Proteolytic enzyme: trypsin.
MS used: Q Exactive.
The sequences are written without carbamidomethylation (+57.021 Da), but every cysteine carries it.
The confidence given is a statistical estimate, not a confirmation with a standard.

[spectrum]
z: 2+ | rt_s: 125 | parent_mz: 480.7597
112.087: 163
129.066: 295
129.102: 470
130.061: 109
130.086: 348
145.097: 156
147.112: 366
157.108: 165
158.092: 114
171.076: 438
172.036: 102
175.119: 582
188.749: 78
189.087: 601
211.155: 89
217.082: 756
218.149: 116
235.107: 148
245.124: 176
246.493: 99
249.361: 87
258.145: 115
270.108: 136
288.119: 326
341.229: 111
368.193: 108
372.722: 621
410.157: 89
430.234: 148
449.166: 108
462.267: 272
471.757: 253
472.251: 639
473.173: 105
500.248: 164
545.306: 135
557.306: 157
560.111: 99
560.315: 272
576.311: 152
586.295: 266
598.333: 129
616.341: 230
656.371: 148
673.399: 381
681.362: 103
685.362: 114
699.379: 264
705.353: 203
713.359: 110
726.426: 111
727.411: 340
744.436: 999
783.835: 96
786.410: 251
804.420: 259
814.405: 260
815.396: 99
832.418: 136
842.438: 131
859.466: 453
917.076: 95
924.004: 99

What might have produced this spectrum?
1. TDALRQEK (secure)

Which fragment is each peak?
112.087 is immonium R-17, 129.102 is y1-18, 130.086 is y1-17, 147.112 is y1, 189.087 is a2, 217.082 is b2, 258.145 is y2-18, 270.108 is b3-18, 288.119 is b3, 341.229 is internal-ALR, 372.722 is y6^2+, 430.234 is y7^2+, 471.757 is precursor-18^2+, 472.251 is precursor-17^2+, 557.306 is b5, 560.315 is y4, 656.371 is y5-17, 673.399 is y5, 685.362 is b6, 726.426 is y6-18, 727.411 is y6-17, 744.436 is y6, 786.410 is a7, 814.405 is b7, 842.438 is y7-17, 859.466 is y7

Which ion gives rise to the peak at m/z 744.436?
The ion y6 accounts for m/z 744.436: the last 6 residues (ALRQEK), charge 1+.